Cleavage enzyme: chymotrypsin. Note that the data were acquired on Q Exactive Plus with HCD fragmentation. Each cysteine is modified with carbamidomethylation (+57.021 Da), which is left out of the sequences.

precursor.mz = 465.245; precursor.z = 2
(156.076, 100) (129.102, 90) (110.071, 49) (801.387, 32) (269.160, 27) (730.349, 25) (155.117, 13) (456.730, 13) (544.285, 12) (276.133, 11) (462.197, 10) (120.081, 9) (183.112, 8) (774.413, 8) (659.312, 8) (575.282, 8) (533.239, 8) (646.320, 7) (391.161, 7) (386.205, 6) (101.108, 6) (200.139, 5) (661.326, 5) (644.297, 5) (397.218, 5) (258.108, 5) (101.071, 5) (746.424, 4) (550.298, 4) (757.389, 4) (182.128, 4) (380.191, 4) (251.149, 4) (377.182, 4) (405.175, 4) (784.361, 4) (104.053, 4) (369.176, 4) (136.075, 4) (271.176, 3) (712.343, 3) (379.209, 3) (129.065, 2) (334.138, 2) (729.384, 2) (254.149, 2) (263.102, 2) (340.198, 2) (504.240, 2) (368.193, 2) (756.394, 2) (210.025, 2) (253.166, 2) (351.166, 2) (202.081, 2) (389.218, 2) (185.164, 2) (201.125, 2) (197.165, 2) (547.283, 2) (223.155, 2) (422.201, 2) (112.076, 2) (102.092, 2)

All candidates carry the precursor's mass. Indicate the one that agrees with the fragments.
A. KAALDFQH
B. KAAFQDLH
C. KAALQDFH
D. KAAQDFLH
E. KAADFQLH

Best fit: E

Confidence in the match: almost certain
Peak identities:
101.071 imm Q
101.108 a1
110.071 imm H
120.081 imm F
156.076 y1
182.128 b2-H2O
183.112 b2-NH3
200.139 b2
251.149 y2-H2O
253.166 b3-H2O
254.149 b3-NH3
258.108 int(AAD)
263.102 int(DF)
269.160 y2
271.176 b3
276.133 int(FQ)
334.138 int(ADF)
368.193 b4-H2O
369.176 b4-NH3
379.209 y3-H2O
380.191 y3-NH3
386.205 b4
389.218 int(FQL)
391.161 int(DFQ)
397.218 y3
405.175 int(AADF)
456.730 precursor-NH3^2
462.197 int(ADFQ)
544.285 y4
644.297 b6-NH3
659.312 y5
661.326 b6
712.343 y6-H2O
730.349 y6
757.389 b7-NH3
774.413 b7
784.361 y7-NH3
801.387 y7